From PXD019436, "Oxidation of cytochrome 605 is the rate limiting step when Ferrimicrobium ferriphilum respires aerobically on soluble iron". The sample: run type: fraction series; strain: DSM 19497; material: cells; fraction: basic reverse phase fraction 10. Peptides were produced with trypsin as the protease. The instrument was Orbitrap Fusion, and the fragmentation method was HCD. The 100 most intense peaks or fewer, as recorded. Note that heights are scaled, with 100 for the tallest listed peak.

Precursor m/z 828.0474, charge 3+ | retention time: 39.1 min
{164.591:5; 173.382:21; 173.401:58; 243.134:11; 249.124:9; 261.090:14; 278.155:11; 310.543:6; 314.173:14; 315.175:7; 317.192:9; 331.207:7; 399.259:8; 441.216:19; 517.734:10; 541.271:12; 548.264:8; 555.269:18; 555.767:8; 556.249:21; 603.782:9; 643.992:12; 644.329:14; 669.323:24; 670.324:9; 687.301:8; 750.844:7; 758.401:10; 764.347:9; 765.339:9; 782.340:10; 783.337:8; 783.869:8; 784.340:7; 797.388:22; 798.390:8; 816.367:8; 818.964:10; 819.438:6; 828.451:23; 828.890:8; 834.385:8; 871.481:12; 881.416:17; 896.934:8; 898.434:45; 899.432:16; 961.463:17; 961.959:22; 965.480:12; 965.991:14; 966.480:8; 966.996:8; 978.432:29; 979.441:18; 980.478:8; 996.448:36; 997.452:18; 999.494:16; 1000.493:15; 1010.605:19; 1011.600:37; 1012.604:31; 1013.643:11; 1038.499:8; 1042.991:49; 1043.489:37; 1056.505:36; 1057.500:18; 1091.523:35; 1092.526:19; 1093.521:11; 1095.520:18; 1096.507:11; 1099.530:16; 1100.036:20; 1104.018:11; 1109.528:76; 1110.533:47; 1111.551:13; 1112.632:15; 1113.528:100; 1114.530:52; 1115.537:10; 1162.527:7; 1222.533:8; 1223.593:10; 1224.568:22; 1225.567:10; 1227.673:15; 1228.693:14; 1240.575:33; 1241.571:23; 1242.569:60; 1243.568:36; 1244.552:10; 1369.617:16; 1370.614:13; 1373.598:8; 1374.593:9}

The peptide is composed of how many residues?
Its length is 22 residues.

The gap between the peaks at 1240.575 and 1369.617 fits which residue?
The observed gap, 129.042, agrees with the residue mass of glutamate (E), 129.043.

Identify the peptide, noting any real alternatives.
Q(+0.98)FGPDHVVDLMEGGTTQLDYMK
Match probability: 95%

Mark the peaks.
a2 = 249.12, ME internal = 261.09, y2 = 278.16, VVD internal = 314.17, y3 = 441.22, y10-H2O++ = 548.26, b10++ = 555.27, b10++ M+1 = 555.77, y4 = 556.25, y5 = 669.32, y5 M+1 = 670.32, y12++ = 687.30, b7-H2O = 764.35, b7 = 782.34, b7 M+1 = 783.34, b7 M+2 = 784.34, y6 = 797.39, y6 M+1 = 798.39, b16-H2O++ = 834.39, b8 = 881.42, y7 = 898.43, y7 M+1 = 899.43, b9-H2O = 978.43, b9-H2O M+1 = 979.44, b9 = 996.45, b9 M+1 = 997.45, y8 = 999.49, y8 M+1 = 1000.49, y9-H2O = 1038.50, y9 = 1056.51, y9 M+1 = 1057.50, b10-H2O = 1091.52, b10-H2O M+1 = 1092.53, b10-H2O M+2 = 1093.52, y10-H2O = 1095.52, y10-NH3 = 1096.51, b10 = 1109.53, b10 M+1 = 1110.53, y10 = 1113.53, y10 M+1 = 1114.53, y10 M+2 = 1115.54, b11-H2O = 1222.53, y11-H2O = 1224.57, y11-H2O M+1 = 1225.57, b11 = 1240.58, precursor++ = 1241.57, y11 = 1242.57, y11 M+1 = 1243.57, b12 = 1369.62, b12 M+1 = 1370.61, y12 = 1373.60, y12 M+1 = 1374.59

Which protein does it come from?
Leucine-binding protein domain-containing protein (FEAC_21700, A0A0D8FSZ8), residues 138 to 159.

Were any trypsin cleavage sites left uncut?
Zero.